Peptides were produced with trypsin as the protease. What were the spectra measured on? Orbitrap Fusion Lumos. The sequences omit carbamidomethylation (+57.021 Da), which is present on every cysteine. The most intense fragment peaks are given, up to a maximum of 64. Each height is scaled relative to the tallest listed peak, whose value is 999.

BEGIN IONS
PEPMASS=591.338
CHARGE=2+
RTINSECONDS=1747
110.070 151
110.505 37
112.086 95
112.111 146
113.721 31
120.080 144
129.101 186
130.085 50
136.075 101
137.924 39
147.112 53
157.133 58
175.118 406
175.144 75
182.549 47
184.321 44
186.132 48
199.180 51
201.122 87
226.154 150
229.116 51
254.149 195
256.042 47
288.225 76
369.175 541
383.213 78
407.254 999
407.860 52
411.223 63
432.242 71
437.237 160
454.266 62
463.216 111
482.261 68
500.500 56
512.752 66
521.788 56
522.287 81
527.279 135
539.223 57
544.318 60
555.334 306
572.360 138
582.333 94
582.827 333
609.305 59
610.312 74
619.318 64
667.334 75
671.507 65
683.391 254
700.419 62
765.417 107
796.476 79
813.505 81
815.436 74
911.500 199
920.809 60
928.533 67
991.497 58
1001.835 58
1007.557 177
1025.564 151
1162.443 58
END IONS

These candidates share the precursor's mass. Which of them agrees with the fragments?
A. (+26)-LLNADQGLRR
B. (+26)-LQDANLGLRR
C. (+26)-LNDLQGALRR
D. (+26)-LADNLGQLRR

C
For the b and y ions, the match counts are 4 for A, 3 for B, 13 for C and 5 for D.

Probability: 90%
Assignments: 112.086 is Imm-R-NH3 | 112.111 is a1 | 175.118 is y1 | 201.122 is internal DL-CO | 226.154 is a2 | 229.116 is internal DL | 254.149 is b2 | 369.175 is b3 | 407.254 is y7^2+ | 454.266 is a4 | 482.261 is b4 | 521.788 is y9^2+ | 555.334 is y5-NH3 | 572.360 is y5 | 582.333 is parent-H2O^2+ | 582.827 is parent-NH3^2+ | 610.312 is b5 | 667.334 is b6 | 683.391 is y6-NH3 | 700.419 is y6 | 796.476 is y7-NH3 | 813.505 is y7 | 911.500 is y8-NH3 | 928.533 is y8 | 1007.557 is b9